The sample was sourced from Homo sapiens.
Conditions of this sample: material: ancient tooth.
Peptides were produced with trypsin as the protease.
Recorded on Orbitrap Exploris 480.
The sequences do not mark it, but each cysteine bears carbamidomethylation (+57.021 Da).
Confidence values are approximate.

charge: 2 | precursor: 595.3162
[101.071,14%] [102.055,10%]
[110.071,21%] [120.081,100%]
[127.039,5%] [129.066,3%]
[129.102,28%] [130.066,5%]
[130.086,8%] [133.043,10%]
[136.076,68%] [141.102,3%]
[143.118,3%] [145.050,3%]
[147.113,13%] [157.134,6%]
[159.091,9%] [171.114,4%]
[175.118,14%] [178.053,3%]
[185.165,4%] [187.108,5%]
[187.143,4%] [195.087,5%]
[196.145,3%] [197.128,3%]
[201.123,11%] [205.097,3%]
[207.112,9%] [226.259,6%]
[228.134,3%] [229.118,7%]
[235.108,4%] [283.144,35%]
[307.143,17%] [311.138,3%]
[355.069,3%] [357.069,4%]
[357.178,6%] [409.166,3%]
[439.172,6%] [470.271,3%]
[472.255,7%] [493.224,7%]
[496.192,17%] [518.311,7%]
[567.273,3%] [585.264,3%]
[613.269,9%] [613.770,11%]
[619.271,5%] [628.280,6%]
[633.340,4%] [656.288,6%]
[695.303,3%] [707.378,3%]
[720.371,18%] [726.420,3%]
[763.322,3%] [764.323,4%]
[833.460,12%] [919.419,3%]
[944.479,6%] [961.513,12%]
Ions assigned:
101.07	immonium Q
102.06	immonium E
175.12	y1
201.12	a2
229.12	b2
357.18	b3
472.26	y8-H2O^2
518.31	y4
633.34	y5
720.37	y6
833.46	y7
944.48	y8-NH3
961.51	y8
Shortlist:
1. VEQLSN[Deamidated]MIVR (confident, 99%)
PTMs: deamidation on N6
Formula: C50H88N14O17S
Calculated mass: 1188.6173 Da
Matched intensity: 20%
Backbone bonds with an ion: 6 of 9
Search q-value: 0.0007
Organism: Homo sapiens
Stretches of unproven order: V1-E2, M7-V9